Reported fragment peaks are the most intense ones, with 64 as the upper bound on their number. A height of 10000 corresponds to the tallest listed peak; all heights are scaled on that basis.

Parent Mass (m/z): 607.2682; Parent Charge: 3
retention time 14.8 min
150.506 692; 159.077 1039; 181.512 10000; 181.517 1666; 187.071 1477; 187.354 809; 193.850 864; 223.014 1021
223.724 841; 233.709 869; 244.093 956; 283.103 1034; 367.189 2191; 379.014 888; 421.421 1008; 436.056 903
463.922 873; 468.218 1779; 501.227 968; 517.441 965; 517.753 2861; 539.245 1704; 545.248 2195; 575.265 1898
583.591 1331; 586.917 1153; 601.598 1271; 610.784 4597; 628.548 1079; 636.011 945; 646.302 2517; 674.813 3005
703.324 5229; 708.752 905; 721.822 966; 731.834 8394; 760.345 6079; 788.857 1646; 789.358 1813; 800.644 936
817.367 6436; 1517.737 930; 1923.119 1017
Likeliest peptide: ADGGGGGGAADVSDGRGSGGSR - near certain, 99%
Mods: none; Formula: C67H110N28O32; Error: -0.7 ppm; Share of listed intensity explained: 64%; Species: Chlamydomonas reinhardtii; Precursor neutral mass: 1818.783 Da
What each peak is:
159.077,a(2)
187.071,b(2)
244.093,b(3)
283.103,b(4)-H2O
367.189,y(8)++
468.218,y(10)++
517.753,y(11)++
545.248,y(20)+++
575.265,y(12)++
583.591,y(21)+++
601.598,p-NH3+++
610.784,y(13)++
646.302,y(14)++
674.813,y(15)++
703.324,y(16)++
731.834,y(17)++
760.345,y(18)++
788.857,y(19)++
789.358,y(19)++ M+1
817.367,y(20)++

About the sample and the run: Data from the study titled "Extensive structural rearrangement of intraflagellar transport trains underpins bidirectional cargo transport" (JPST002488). The analysed material came from Chlamydomonas reinhardtii. The sample: strain: CC-4422 (dhc1b-3, mt+); genotype: dhc1b-3 temperature-sensitive dynein-2 heavy chain mutant; material: cilia; treatment: 34 °C for 10 hours, in situ DSSO cross-linking; medium: Tris-acetate-phosphate (TAP); extract: DSSO cross-linked peptides, size exclusion chromatography fraction; fraction: SEC B12. Peptides were generated by digestion with trypsin. Which instrument? Orbitrap Eclipse.